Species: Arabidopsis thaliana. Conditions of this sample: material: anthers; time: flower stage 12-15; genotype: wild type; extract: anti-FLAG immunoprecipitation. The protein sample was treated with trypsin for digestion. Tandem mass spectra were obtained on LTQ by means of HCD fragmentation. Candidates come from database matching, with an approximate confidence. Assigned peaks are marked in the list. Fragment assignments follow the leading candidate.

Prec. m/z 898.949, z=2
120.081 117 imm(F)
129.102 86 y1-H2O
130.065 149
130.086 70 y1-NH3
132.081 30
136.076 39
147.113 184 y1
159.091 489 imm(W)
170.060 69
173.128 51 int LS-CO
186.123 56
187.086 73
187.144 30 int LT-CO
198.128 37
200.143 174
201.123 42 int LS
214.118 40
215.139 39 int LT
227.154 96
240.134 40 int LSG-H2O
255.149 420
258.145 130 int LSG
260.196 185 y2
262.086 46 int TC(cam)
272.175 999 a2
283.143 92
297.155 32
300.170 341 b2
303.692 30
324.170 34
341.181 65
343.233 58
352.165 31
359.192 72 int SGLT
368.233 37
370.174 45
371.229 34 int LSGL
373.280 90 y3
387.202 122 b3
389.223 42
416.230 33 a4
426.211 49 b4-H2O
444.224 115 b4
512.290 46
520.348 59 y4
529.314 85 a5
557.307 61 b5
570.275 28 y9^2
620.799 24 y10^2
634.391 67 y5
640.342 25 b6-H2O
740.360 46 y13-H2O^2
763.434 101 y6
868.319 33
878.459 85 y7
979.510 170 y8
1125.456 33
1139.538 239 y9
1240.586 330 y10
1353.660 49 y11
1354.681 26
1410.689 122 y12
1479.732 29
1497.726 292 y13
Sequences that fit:
1) WLSGLTC(cam)TDENFIIK	near certain, 99%
PTMs: carbamidomethylation on C7; Bonds covered: 13 of 14; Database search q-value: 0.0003; Observed mass: 1795.883 Da; Termini: one end was not made by the enzyme; Residues whose order the peaks leave open: W1-L2